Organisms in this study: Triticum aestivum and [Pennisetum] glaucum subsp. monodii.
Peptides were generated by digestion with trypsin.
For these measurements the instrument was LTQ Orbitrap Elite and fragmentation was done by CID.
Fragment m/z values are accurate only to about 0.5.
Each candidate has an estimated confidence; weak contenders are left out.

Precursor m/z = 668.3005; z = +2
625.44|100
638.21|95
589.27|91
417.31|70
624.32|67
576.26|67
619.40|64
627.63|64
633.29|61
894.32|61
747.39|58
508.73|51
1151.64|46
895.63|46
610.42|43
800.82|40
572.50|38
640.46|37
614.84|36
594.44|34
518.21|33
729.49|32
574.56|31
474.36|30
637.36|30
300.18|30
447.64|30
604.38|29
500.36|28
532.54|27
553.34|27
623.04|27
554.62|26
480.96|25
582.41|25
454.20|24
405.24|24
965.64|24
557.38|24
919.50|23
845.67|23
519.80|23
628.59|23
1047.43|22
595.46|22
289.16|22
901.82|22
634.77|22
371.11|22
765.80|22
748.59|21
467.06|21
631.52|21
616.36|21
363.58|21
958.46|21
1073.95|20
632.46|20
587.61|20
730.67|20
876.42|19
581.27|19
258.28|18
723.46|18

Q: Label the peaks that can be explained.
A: {"289.16": "y_3", "417.31": "y_5", "747.39": "y_9", "894.32": "y_10", "447.64": "y_10²⁺", "1151.64": "y_13", "576.26": "y_13²⁺", "300.18": "b_3", "371.11": "b_4", "919.50": "b_10", "1047.43": "b_12", "876.42": "y_10-H2O", "958.46": "b_11-H2O", "589.27": "y_7 or b_6", "748.59": "y_9 13C"}

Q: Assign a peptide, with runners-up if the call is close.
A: AIDAAM[+15.9949]SAGDGAGGR [almost certain]

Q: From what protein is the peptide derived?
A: Sucrose-phosphate synthase (LOC123086738, A0A3B6HV99, Triticum aestivum), residues 812 to 826 (shared; other genes: 3).

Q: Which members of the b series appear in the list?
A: b3, b4, b10 and b12.

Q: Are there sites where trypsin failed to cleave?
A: No.

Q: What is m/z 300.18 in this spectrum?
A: m/z 300.18 is due to b_3, that is, the first 3 residues (AID), charge 1+.